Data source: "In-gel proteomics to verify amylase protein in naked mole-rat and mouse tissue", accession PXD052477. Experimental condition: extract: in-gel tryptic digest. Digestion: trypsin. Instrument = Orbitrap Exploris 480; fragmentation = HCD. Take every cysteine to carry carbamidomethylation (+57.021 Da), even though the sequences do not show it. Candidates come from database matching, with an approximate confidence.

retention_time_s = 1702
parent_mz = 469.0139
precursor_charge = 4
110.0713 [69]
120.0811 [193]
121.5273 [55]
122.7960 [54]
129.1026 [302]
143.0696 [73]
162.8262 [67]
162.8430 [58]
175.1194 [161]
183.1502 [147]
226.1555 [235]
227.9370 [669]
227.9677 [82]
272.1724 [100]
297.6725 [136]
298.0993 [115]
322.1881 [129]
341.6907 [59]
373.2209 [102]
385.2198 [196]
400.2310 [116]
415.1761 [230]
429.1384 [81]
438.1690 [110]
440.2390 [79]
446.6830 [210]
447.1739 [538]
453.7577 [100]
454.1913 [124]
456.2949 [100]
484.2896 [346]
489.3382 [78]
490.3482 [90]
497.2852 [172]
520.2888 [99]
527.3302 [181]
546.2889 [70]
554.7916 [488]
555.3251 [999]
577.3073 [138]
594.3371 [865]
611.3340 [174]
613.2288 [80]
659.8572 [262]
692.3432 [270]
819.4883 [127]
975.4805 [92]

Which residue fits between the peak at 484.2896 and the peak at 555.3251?
Gap 71.0355: alanine (A), residue mass 71.0371.

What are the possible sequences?
DRIVAPISDSPKPPPQR (prob. 0.99)

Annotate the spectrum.
555.3251 (b5) | 594.3371 (y5) | 554.7916 (y10^2) | 484.2896 (b4) | 659.8572 (y12^2) | 226.1555 (int PK) | 385.2198 (b3) | 527.3302 (a5) | 611.3340 (y11^2) | 497.2852 (y4) | 175.1194 (y1) | 577.3073 (y5-NH3) | 297.6725 (y5^2) | 819.4883 (y7) | 400.2310 (y3) | 456.2949 (a4) | 453.7577 (y8^2) | 440.2390 (y12^3)

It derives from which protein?
6-phosphogluconolactonase (Pgls, G5B7W0, Heterocephalus glaber), residues 169 to 185.

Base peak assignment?
Peak m/z 555.3251 -> b5: the first 5 residues (DRIVA), charge 1+.